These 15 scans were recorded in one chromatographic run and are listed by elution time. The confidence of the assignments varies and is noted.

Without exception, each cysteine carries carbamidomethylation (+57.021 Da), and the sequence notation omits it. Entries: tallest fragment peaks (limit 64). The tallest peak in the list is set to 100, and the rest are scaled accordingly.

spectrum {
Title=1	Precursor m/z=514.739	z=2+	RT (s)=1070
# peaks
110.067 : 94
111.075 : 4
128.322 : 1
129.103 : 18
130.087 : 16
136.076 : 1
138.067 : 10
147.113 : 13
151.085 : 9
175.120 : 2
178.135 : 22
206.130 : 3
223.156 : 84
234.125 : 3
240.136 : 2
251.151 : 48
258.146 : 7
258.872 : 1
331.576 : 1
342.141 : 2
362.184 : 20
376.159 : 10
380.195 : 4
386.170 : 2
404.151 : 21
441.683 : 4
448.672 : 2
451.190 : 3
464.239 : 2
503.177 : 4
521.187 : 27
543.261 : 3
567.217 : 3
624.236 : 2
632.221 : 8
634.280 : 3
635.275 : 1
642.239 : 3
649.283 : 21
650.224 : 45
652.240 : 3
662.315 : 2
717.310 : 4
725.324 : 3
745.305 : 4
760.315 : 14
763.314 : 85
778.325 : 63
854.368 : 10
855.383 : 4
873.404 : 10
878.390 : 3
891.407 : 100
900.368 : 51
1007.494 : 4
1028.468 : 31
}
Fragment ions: {"y1": 147.113, "y5": 649.283, "y6": 778.325, "y7": 891.407, "b2": 251.151, "b3": 380.195, "b4": 543.261, "b7^2": 441.683, "y1-18": 129.103, "y1-17": 130.087, "y6-18": 760.315, "y7-18": 873.404, "b3-18": 362.184, "a2": 223.156, "precursor": 1028.468, "int. YTSE[Cation:Na]": 503.177, "imm Y": 136.076}
Putative peptide: HLEYTSEK, carrying a sodium ion in place of a proton (+21.982 Da) at an undetermined site (probable)
Precursor neutral mass: 1027.463 Da

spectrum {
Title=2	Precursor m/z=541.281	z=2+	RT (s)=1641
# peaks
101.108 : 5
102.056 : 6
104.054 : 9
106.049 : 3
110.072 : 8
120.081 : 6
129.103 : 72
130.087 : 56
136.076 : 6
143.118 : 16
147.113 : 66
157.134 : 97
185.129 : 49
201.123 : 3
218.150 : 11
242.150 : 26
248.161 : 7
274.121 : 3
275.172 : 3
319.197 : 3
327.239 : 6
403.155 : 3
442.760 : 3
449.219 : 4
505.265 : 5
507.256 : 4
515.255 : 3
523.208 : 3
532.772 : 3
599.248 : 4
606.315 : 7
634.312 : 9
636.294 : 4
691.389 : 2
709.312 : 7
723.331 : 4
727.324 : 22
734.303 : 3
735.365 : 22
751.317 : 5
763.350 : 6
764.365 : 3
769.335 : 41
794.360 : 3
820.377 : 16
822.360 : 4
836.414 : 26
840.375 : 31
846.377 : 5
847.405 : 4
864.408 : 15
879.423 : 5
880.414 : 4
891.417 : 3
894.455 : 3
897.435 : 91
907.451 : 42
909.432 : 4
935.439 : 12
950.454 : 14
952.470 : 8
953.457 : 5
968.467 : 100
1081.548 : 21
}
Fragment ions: {"y1": 147.113, "y2": 218.150, "y3": 319.197, "y6": 727.324, "y8": 897.435, "y8^2": 449.219, "y9": 968.467, "b2": 185.129, "b3": 242.150, "b6": 634.312, "b8": 864.408, "b9": 935.439, "y1-18": 129.103, "y1-17": 130.087, "y2-17": 201.123, "y6-18": 709.312, "y8-18": 879.423, "y9-18": 950.454, "a2": 157.134, "a8": 836.414, "a9": 907.451, "precursor-17^2": 532.772, "precursor": 1081.548, "imm K": 101.108, "imm E": 102.056}
Putative peptide: LAGIQEETAK plus a sodium ion in place of a proton (+21.982 Da), site not determined (probable)
Precursor neutral mass: 1080.547 Da

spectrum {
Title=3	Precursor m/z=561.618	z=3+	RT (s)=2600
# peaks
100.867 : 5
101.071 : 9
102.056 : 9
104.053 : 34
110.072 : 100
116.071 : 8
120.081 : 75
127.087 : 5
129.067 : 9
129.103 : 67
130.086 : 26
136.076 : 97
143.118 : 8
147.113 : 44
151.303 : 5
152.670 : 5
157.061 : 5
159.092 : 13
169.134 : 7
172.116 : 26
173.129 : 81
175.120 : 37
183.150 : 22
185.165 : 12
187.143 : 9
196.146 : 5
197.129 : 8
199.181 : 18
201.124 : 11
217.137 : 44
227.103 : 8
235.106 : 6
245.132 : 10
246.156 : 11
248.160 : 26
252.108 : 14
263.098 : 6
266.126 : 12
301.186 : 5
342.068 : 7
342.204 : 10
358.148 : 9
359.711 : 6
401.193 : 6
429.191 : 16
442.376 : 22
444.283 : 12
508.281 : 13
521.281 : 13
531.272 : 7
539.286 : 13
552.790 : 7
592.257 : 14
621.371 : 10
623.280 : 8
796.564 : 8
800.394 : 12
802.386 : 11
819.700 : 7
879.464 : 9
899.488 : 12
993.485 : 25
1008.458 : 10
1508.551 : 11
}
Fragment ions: {"y1": 147.113, "y2": 248.160, "y4": 508.281, "y5": 621.371, "y6^2": 359.711, "b3": 358.148, "b4": 429.191, "b5": 592.257, "y1-18": 129.103, "y1-17": 130.086, "y2-17^2": 116.071, "y4-64": 444.283, "a4": 401.193, "int. GHA": 266.126, "imm M": 104.053, "imm H": 110.072, "imm Y": 136.076}
Putative peptide: YGHAYISN[Deamidated]GPIM[Oxidation]LTK at M+1 (probable)
Intensity explained: 42% | Backbone bonds with an ion: 8 of 14 | Precursor neutral mass: 1681.832 Da (M+1 peak)

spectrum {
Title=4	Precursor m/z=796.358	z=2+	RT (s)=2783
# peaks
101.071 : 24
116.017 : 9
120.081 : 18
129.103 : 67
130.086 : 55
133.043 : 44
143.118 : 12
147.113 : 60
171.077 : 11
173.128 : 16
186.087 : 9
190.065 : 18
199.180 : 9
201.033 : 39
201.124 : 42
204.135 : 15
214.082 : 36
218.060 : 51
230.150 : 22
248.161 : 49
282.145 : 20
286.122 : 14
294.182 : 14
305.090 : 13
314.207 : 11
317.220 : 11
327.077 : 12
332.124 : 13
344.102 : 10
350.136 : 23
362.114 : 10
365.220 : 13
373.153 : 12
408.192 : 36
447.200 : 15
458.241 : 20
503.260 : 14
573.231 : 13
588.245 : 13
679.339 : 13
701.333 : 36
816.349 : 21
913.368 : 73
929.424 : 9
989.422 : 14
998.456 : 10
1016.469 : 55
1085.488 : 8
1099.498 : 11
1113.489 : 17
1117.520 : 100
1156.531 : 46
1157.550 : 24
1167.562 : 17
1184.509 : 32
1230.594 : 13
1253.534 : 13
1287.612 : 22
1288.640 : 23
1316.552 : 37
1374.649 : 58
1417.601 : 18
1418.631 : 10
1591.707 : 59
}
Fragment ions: {"y1": 147.113, "y2": 248.161, "y3": 408.192, "y6": 679.339, "y7": 816.349, "y8": 929.424, "y9": 1016.469, "y10": 1117.520, "y11": 1230.594, "y12": 1287.612, "y13": 1374.649, "b2": 218.060, "b3": 305.090, "b4": 362.114, "b9": 913.368, "b11": 1113.489, "b12": 1184.509, "y1-18": 129.103, "y1-17": 130.086, "y2-18": 230.150, "y9-18": 998.456, "y10-18": 1099.498, "b4-18": 344.102, "a2": 190.065, "a11": 1085.488, "a12": 1156.531, "precursor": 1591.707, "int. SI-28": 173.128, "int. SI": 201.124, "imm C(cam)": 133.043}
Putative peptide: GCSGLTSIDLSACTK + a sodium ion in place of a proton (+21.982 Da) (site open) (probable)
Precursor neutral mass: 1590.701 Da

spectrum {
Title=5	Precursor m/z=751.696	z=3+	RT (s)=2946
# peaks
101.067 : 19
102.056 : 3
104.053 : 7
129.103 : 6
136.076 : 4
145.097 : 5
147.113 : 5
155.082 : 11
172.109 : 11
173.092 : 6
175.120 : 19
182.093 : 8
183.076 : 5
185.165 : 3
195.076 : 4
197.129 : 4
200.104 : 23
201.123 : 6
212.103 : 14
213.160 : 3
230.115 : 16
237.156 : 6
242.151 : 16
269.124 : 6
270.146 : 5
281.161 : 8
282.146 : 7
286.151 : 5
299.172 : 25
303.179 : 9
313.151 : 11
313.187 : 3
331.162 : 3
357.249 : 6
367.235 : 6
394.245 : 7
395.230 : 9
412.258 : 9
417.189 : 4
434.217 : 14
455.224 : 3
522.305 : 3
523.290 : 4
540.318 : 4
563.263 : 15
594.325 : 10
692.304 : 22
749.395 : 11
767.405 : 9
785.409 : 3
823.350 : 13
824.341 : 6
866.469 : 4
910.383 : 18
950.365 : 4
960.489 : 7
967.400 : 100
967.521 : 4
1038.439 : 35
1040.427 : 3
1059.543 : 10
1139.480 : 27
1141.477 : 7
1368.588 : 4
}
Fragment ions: {"y1": 175.120, "y2": 303.179, "y3": 434.217, "y4": 563.263, "y5": 692.304, "y6": 823.350, "y7": 910.383, "y8": 967.400, "y9": 1038.439, "y10": 1139.480, "y12": 1368.588, "b2": 200.104, "b3": 299.172, "b4": 412.258, "b5": 540.318, "b8": 785.409, "y2-17": 286.151, "y3-17": 417.189, "y8-17": 950.365, "b2-18": 182.093, "b2-17": 183.076, "b3-18": 281.161, "b3-17": 282.146, "b4-18": 394.245, "b4-17": 395.230, "b5-18": 522.305, "b5-17": 523.290, "b6-17": 594.325, "b8-18": 767.405, "b9-18": 866.469, "b10-18": 967.521, "a2": 172.109, "int. TA-28": 145.097, "int. TA-18": 155.082, "int. TA": 173.092, "int. VL-28": 185.165, "int. VT": 201.123, "int. TQ-18": 212.103, "int. VL": 213.160, "int. TQ": 230.115, "int. LQ": 242.151, "int. TQT-18": 313.151, "int. LQA": 313.187, "int. TQT": 331.162, "imm E": 102.056, "imm M": 104.053}
Putative peptide: QAVLQASSVTQTAGSMEQ[Deamidated]MQR at M+1 (probable)
Intensity explained: 82% | Backbone bonds with an ion: 16 of 20 | Precursor neutral mass: 2252.066 Da (M+1 peak)

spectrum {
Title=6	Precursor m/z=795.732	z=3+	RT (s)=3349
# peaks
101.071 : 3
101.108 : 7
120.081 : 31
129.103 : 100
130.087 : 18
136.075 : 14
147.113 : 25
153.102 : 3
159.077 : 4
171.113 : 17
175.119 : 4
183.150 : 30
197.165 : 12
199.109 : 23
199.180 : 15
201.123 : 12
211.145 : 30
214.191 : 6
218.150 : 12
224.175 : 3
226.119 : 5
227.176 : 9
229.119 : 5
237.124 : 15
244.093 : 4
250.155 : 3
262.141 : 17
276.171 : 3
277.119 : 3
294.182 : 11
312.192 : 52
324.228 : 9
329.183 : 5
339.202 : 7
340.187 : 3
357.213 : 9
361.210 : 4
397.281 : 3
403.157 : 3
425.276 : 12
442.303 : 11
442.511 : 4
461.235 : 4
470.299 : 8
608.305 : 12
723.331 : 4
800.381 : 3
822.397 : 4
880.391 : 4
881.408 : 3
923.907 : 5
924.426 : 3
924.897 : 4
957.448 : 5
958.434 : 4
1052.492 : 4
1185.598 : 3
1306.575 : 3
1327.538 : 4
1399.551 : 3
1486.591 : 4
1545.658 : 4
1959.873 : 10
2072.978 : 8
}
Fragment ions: {"y1": 147.113, "y2": 262.141, "y3": 361.210, "y6": 800.381, "y9": 1185.598, "y15^2": 880.391, "y16^2": 923.907, "y17": 1959.873, "y18": 2072.978, "b2": 199.109, "b3": 312.192, "b4": 425.276, "y1-18": 129.103, "y1-17": 130.087, "b3-18": 294.182, "a2": 171.113, "a4": 397.281, "int. PLI": 324.228, "imm Q": 101.071, "imm K": 101.108, "imm F": 120.081, "imm Y": 136.075}
Putative peptide: TPLIISGSAEDDTQRYFEVDK at M+1 (secure)
Intensity explained: 56% | Backbone bonds with an ion: 10 of 20 | Precursor neutral mass: 2384.174 Da (M+1 peak)

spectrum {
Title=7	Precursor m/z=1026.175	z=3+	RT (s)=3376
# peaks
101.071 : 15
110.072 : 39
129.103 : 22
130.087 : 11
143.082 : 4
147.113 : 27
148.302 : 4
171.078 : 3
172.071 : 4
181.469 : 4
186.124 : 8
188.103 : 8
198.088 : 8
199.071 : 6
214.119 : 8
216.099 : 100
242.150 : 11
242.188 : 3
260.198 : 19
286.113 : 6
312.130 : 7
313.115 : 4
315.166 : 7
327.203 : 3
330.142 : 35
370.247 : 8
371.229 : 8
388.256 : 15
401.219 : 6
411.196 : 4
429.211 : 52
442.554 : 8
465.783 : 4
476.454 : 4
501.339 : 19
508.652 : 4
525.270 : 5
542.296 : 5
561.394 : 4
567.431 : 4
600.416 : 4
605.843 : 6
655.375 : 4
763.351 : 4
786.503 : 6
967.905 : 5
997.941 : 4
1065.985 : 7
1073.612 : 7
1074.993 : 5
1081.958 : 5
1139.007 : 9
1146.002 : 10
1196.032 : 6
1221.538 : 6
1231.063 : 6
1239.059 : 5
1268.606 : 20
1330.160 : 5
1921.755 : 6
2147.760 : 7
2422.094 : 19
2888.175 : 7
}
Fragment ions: {"y1": 147.113, "y2": 260.198, "y3": 388.256, "y4": 501.339, "y5": 600.416, "y7": 786.503, "y10": 1073.612, "y11^2": 605.843, "y23": 2422.094, "b2": 216.099, "b3": 330.142, "b4": 429.211, "b5": 542.296, "b6": 655.375, "b22^2": 1146.002, "b24^2": 1239.059, "y1-18": 129.103, "y1-17": 130.087, "y2-18": 242.188, "y3-18": 370.247, "y3-17": 371.229, "y20-17^2": 1074.993, "b2-18": 198.088, "b2-17": 199.071, "b3-18": 312.130, "b3-17": 313.115, "b4-18": 411.196, "b5-17": 525.270, "a2": 188.103, "int. NV-28": 186.124, "int. NV": 214.119, "int. LQ": 242.150, "int. TNV": 315.166, "int. NVL": 327.203, "imm Q": 101.071, "imm H": 110.072}
Putative peptide: NTNVLLGAQNMSTDEQGAHTGEVSVLQLK with a sodium ion in place of a proton (+21.982 Da); the site is not settled (uncertain)
Precursor neutral mass: 3075.503 Da

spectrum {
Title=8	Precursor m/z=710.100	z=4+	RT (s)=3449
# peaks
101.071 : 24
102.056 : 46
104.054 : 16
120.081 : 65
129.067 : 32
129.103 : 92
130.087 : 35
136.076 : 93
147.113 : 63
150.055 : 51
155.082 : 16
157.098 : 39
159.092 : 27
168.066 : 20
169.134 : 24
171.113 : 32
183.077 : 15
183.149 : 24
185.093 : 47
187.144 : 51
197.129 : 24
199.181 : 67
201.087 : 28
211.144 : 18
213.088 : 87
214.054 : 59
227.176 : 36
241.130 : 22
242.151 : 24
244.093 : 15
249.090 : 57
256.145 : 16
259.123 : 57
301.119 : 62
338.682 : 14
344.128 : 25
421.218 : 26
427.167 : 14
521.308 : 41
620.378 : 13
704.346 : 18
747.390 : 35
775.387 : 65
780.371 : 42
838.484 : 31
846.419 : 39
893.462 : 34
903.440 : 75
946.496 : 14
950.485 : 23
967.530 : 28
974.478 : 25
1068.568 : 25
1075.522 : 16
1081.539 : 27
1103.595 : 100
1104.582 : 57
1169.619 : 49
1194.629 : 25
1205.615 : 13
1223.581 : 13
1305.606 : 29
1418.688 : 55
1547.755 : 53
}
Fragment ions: {"y1": 147.113, "y6": 780.371, "y7": 893.462, "y9": 1103.595, "y13": 1547.755, "b3": 421.218, "b5": 704.346, "b6": 775.387, "b7": 846.419, "b8": 903.440, "b9": 974.478, "y1-18": 129.103, "y1-17": 130.087, "b2-17": 241.130, "a6": 747.390, "int. PDM": 344.128, "imm E": 102.056, "imm M": 104.054, "imm Y": 136.076, "imm W": 159.092}
Putative peptide: TRYPWAAGAEANPDMTPIIKENMMK at M+2 (probable)
Intensity explained: 39% | Backbone bonds with an ion: 11 of 24 | Precursor neutral mass: 2836.371 Da (M+2 peak)

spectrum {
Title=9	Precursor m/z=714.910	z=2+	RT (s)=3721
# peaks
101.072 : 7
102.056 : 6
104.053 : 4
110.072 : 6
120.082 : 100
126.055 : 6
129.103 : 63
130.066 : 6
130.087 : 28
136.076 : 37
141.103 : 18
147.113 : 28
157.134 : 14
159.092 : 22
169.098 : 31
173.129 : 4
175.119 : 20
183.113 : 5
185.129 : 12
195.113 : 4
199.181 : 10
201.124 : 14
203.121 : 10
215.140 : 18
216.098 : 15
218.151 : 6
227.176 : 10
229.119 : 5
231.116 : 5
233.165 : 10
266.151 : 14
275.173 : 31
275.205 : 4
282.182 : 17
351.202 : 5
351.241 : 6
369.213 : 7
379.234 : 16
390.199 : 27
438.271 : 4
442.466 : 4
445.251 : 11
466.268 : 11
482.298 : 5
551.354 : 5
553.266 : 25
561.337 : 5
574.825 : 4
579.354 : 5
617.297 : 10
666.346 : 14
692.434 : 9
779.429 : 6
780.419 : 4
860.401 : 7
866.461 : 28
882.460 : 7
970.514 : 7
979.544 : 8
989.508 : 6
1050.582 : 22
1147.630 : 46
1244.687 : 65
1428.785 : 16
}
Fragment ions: {"y1": 147.113, "y2": 218.151, "y3": 275.173, "y4": 390.199, "y5": 553.266, "y6": 666.346, "y7": 779.429, "y8": 866.461, "y9": 979.544, "y10": 1050.582, "y11": 1147.630, "y12": 1244.687, "b2": 185.129, "b3": 282.182, "b4": 379.234, "y1-18": 129.103, "y1-17": 130.087, "y2-17": 201.124, "a2": 157.134, "a4": 351.241, "int. AP-28": 141.103, "int. AP": 169.098, "int. PP": 195.113, "int. II-28": 199.181, "int. II": 227.176, "int. APP": 266.151, "int. PALS": 369.213, "int. PPALS": 466.268, "int. PALSI": 482.298, "int. PPALSI": 579.354, "imm Y": 136.076}
Putative peptide: IAPPALSIIYN[Deamidated]GAK (secure)
Intensity explained: 64% | Backbone bonds with an ion: 12 of 13 | Precursor neutral mass: 1427.805 Da

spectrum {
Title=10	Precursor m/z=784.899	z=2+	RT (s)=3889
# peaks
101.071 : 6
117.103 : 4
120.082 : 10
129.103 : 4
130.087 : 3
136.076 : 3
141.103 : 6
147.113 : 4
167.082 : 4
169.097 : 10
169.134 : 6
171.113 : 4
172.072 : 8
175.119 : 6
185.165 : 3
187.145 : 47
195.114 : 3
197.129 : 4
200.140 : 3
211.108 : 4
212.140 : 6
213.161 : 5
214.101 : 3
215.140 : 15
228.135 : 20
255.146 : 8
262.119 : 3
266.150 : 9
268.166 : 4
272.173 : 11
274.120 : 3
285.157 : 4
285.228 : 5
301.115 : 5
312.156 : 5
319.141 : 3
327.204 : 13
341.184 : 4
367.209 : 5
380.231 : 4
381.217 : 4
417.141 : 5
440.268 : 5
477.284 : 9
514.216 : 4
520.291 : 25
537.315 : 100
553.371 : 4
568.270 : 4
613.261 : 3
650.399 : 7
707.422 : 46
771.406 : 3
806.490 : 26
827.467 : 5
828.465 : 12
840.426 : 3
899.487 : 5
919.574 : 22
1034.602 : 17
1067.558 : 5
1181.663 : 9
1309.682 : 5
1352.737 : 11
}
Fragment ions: no ion series assigned
Putative peptide: unassigned
Precursor neutral mass: 1567.783 Da

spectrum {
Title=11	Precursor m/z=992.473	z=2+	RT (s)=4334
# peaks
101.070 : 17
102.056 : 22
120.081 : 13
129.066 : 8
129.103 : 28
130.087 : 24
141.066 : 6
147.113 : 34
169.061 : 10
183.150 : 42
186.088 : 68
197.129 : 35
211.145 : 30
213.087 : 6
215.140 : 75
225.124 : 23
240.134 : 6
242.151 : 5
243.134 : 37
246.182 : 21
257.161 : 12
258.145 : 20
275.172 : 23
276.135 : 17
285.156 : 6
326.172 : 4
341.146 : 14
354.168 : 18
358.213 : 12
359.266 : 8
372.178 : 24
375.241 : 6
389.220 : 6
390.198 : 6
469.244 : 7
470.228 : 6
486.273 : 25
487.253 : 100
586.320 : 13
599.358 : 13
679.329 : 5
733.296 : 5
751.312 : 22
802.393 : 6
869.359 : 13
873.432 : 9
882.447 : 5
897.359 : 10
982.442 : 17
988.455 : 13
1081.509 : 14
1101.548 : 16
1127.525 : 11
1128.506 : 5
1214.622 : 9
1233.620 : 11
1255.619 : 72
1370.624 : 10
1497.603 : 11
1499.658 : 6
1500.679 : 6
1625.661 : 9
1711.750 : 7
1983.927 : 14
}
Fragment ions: {"y1": 147.113, "y2": 246.182, "y3": 359.266, "y11": 1255.619, "y12": 1370.624, "y13": 1499.658, "b2": 243.134, "b3": 372.178, "b13": 1497.603, "b14": 1625.661, "y1-18": 129.103, "y1-17": 130.087, "b2-18": 225.124, "b3-18": 354.168, "a1": 102.056, "a2": 215.140, "precursor": 1983.927, "imm Q": 101.070, "imm F": 120.081}
Putative peptide: EIELEDPFENMGAQLVK with a sodium ion in place of a proton (+21.982 Da) (unlocalised) (probable)
Precursor neutral mass: 1982.931 Da

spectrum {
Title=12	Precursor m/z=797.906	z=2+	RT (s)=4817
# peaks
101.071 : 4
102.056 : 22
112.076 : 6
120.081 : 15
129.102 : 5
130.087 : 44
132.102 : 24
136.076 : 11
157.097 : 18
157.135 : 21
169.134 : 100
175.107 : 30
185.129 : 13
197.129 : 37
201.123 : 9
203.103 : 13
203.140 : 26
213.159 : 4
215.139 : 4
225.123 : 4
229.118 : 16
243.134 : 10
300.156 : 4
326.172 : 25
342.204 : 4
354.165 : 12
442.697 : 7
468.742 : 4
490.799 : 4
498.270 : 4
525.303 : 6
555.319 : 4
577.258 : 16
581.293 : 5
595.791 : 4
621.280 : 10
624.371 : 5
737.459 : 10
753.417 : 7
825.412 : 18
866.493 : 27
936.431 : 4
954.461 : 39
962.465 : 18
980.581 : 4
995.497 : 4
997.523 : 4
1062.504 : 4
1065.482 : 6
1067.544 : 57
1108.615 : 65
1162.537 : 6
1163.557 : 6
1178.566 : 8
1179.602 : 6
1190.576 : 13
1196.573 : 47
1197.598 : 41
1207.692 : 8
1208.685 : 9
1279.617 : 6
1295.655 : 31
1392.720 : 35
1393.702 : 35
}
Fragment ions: {"y1": 132.102, "y2": 203.140, "y3": 354.165, "y5": 581.293, "y7": 825.412, "y8": 954.461, "y9": 1067.544, "y11": 1295.655, "y12": 1392.720, "b2": 203.103, "b3": 300.156, "y2-18": 185.129, "y10-18": 1178.566, "a2": 175.107, "int. PVE": 326.172, "int. VEL": 342.204, "imm Q": 101.071, "imm E": 102.056}
Putative peptide: TTPVELEMLQVEAI with a sodium ion in place of a proton (+21.982 Da) (unlocalised) (probable)
Precursor neutral mass: 1593.797 Da

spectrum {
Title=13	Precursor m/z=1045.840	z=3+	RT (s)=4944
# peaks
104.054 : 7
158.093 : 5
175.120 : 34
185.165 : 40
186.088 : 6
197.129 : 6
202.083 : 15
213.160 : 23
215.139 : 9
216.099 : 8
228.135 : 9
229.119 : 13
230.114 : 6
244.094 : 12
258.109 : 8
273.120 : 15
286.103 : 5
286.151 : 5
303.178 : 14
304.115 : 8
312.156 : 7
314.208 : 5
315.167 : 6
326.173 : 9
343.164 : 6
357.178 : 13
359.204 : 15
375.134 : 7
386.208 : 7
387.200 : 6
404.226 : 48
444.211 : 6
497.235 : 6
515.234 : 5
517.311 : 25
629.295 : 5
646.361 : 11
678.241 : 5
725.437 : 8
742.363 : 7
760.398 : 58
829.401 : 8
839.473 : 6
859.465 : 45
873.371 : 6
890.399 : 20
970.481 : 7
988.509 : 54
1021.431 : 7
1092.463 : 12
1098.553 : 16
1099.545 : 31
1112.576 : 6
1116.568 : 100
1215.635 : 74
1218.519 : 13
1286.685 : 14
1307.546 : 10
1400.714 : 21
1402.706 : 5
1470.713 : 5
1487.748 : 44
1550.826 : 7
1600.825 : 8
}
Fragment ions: {"y1": 175.120, "y2": 303.178, "y3": 404.226, "y4": 517.311, "y6": 760.398, "y7": 859.465, "y8": 988.509, "y9": 1116.568, "y10": 1215.635, "y11": 1286.685, "y12": 1400.714, "y13": 1487.748, "y14": 1600.825, "b2": 213.160, "b3": 314.208, "b8": 890.399, "b9": 1021.431, "y1-17": 158.093, "y2-17": 286.151, "y3-17": 387.200, "y5-17^2": 315.167, "y9-18": 1098.553, "y9-17": 1099.545, "y13-17": 1470.713, "b6-18": 629.295, "b8-17": 873.371, "b12-18": 1218.519, "a2": 185.165, "int. NA": 186.088, "int. IT-18": 197.129, "int. SN": 202.083, "int. IT": 215.139, "int. ASG": 216.099, "int. VQ": 228.135, "int. VQ[Deamidated]": 229.119, "int. TQ": 230.114, "int. NE": 244.094, "int. QE": 258.109, "int. SNA": 273.120, "int. TDS-18": 286.103, "int. TDS": 304.115, "int. EVN": 343.164, "int. VQE": 357.178, "int. MNE": 375.134, "int. Q[Deamidated]ISN": 444.211, "imm M": 104.054}
Putative peptide: VITDSMNEMASGAVQ[Deamidated]ISNAVQEVNEITQR (favoured); VITDSMNEMASGAVQISNAVQEVNEITQR at M+1 (outside chance)
Precursor neutral mass: 3134.498 Da

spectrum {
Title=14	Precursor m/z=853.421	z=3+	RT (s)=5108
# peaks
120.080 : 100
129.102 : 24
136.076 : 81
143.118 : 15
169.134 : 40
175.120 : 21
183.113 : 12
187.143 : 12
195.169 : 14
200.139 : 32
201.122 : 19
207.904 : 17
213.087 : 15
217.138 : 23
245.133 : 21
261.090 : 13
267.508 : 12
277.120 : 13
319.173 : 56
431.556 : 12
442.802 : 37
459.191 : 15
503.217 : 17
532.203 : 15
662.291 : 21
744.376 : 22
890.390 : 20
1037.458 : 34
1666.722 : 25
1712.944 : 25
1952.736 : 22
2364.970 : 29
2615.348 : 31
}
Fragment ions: {"y1": 175.120, "y3": 319.173, "y6": 662.291, "y8": 890.390, "y9": 1037.458, "b2": 245.133, "b4": 503.217, "a2": 217.138, "int. IS-18": 183.113, "int. IS": 201.122, "int. PD": 213.087, "int. ME": 261.090, "int. FE": 277.120, "imm F": 120.080, "imm Y": 136.076}
Putative peptide: IMEELPDYTISILFEVNNDGSR at M+3 (probable)
Intensity explained: 54% | Backbone bonds with an ion: 7 of 21 | Precursor neutral mass: 2557.241 Da (M+3 peak)

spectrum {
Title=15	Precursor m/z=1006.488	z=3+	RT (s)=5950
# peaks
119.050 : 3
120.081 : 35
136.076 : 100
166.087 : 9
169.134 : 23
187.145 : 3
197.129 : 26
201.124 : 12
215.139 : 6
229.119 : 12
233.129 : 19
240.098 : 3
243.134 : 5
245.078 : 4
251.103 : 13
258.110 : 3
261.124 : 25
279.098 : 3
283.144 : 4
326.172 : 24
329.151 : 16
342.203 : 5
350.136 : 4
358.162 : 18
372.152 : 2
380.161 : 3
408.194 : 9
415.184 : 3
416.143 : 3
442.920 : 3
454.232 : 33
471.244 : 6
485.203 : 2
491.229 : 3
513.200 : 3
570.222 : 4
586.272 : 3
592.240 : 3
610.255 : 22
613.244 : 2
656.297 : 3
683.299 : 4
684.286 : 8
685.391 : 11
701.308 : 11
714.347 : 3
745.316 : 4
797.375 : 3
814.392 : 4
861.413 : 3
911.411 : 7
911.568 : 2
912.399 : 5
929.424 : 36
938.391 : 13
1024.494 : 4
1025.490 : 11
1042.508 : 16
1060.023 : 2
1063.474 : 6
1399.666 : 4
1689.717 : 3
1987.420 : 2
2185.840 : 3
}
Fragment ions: {"y1": 166.087, "y2": 329.151, "y7": 938.391, "b2": 215.139, "b7": 701.308, "b8": 814.392, "b9": 929.424, "b10": 1042.508, "b13": 1399.666, "y4-18": 513.200, "b2-18": 197.129, "b6-17": 613.244, "b7-18": 683.299, "b7-17": 684.286, "b8-17": 797.375, "b9-18": 911.411, "b9-17": 912.399, "b10-18": 1024.494, "b10-17": 1025.490, "a2": 187.145, "int. ID-28": 201.124, "int. ID": 229.119, "int. PY-28": 233.129, "int. EQ-18": 240.098, "int. LE": 243.134, "int. ED": 245.078, "int. DY-28": 251.103, "int. EQ": 258.110, "int. PY": 261.124, "int. DY": 279.098, "int. PVE": 326.172, "int. IDL": 342.203, "int. FSD": 350.136, "int. LED": 358.162, "int. PYF": 408.194, "int. DDAI": 415.184, "int. ANDD": 416.143, "int. PVEQ": 454.232, "int. DLLE": 471.244, "int. PYFSD": 610.255, "int. PVEQPY": 714.347, "imm F": 120.081, "imm Y": 136.076}
Putative peptide: ITANDDAIDLLEDIIPVEQPYFSDYF at M+1 (probable)
Intensity explained: 86% | Backbone bonds with an ion: 9 of 25 | Precursor neutral mass: 3016.442 Da (M+1 peak)

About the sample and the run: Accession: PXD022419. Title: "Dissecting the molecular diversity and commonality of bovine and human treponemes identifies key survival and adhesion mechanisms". Experimental condition: material: cell pellet. Proteolytic enzyme: trypsin. Run on Q Exactive.